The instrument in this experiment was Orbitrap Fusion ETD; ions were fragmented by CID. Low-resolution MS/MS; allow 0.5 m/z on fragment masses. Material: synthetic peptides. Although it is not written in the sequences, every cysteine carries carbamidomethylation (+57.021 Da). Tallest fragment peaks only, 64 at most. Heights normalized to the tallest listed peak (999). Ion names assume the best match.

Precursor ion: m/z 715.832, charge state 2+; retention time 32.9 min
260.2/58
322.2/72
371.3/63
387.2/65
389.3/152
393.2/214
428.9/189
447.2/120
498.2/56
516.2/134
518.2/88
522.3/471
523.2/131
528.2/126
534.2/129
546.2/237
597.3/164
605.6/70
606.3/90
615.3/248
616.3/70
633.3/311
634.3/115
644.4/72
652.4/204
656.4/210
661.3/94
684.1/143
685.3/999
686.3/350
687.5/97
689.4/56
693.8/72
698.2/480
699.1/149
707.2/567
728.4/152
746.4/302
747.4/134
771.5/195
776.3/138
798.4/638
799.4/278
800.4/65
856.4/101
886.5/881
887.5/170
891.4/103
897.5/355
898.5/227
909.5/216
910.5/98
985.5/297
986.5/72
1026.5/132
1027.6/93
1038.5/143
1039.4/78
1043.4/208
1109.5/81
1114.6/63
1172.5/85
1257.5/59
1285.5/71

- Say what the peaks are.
  322.2 = y2, 393.2 = y3, 522.3 = y4, 685.3 = y5, 798.4 = y6, 897.5 = y7, 1026.5 = y8, 534.2 = b5, 633.3 = b6, 746.4 = b7, 909.5 = b8, 1038.5 = b9, 1109.5 = b10, 387.2 = b4-H2O, 516.2 = b5-H2O, 728.4 = b7-H2O, 891.4 = b8-H2O, 707.2 = precursor-H2O++, 523.2 = y4 iso1, 634.3 = b6 iso1, 686.3 = y5 iso1, 747.4 = b7 iso1, 799.4 = y6 iso1, 898.5 = y7 iso1, 910.5 = b8 iso1, 1027.6 = y8 iso1, 1039.4 = b9 iso1

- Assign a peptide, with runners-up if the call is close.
  DSTTEVIYEAM(ox)R
Estimated probability: 0.99

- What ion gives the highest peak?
  It is y5 at m/z 685.3: the last 5 residues (YEAMR), charge 1+.

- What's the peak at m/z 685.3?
  Identity of m/z 685.3: y5 - the last 5 residues (YEAMR), charge 1+.

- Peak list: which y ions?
  y2, y3, y4, y5, y6, y7 and y8.